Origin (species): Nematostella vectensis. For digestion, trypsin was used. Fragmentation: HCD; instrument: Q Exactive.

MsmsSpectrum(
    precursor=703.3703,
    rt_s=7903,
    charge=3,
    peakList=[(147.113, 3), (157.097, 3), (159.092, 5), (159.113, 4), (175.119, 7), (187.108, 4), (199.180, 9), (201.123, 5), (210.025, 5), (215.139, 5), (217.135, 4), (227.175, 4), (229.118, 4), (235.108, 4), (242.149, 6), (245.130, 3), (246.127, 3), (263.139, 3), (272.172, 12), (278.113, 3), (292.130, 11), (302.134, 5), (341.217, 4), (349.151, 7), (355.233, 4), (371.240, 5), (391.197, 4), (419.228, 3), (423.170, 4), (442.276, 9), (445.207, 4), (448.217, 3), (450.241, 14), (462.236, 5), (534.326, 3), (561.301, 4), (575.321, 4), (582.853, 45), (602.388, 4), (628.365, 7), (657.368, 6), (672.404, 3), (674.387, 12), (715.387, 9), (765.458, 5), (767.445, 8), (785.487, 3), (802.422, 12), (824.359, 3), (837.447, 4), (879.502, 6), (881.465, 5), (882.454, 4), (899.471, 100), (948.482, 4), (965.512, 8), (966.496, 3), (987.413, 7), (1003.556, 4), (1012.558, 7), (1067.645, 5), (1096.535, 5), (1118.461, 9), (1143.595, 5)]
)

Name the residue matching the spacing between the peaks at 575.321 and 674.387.
Gap: 99.066 | Match: valine (V) | Residue mass: 99.068

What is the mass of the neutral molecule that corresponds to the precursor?
Neutral mass: 2107.089 Da; formula: (m/z − 1.00728) × 3.

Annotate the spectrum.
175.119 y(1) | 272.172 y(2) | 371.240 y(3) | 442.276 y(4) | 628.365 y(5) | 715.387 y(6) | 802.422 y(7) | 899.471 y(8) | 450.241 y(8)^2 | 1012.558 y(9) | 1143.595 y(10) | 227.175 b(2) | 341.217 b(3) | 575.321 b(5) | 674.387 b(6) | 837.447 b(7) | 965.512 b(8) | 1096.535 b(9) | 881.465 y(8)-18 | 882.454 y(8)-17 | 657.368 b(6)-17 | 948.482 b(8)-17 | 199.180 a(2) | 217.135 int ML-28 | 235.108 int YA | 245.130 int ML | 263.139 int VY | 278.113 int NY | 292.130 int YQ | 349.151 int NYA | 391.197 int LNY | 423.170 int YQM | 448.217 int NYAV | 462.236 int LNYA | 159.092 immonium W

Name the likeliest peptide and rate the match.
LLNYAVYQMLPSSWAVPR
Estimated probability: 0.99